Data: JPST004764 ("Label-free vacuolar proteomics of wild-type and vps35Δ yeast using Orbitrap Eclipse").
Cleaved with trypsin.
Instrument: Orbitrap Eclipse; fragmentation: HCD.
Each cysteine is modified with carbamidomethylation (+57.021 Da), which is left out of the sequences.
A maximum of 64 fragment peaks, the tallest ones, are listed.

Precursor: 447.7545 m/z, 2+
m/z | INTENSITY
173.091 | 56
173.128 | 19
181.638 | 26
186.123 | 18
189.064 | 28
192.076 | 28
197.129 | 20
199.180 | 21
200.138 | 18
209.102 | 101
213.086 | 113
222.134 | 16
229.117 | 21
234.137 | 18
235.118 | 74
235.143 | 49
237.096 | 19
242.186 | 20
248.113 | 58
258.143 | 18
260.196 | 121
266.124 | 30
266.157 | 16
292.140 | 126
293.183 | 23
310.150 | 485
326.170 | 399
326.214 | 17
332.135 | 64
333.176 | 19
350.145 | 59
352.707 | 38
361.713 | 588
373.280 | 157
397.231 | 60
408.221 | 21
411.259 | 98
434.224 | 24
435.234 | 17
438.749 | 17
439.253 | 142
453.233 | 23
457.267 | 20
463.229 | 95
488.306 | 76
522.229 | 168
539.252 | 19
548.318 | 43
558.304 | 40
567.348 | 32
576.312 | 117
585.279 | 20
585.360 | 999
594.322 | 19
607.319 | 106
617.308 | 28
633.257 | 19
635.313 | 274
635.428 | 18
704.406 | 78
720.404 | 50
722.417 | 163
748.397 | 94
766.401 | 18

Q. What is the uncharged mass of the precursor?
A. 893.494 Da, from (m/z − 1.00728) × 2.

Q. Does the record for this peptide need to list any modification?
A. Negative.

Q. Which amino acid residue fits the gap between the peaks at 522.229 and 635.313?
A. The distance between the peaks is 113.084, which fits the residue mass of leucine or isoleucine (L/I), 113.084.

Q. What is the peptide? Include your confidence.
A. TAHPDLLK (prob. 0.99)

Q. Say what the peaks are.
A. b2 173.091, internal AH 209.102, internal PD 213.086, internal DL 229.117, internal HP 235.118, y2-H2O 242.186, y2 260.196, b3-H2O 292.140, y5++ 293.183, b3 310.150, internal PDL 326.170, internal HPD 350.145, y6-H2O++ 352.707, y6++ 361.713, y3 373.280, y7++ 397.231, precursor-H2O++ 438.749, internal PDLL 439.253, internal HPDL 463.229, y4 488.306, b5 522.229, y5-H2O 567.348, y5 585.360, a6 607.319, b6-H2O 617.308, b6 635.313, y6-H2O 704.406, a7 720.404, y6 722.417, b7 748.397

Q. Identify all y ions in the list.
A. y2, y3, y4, y5, y6 and y7.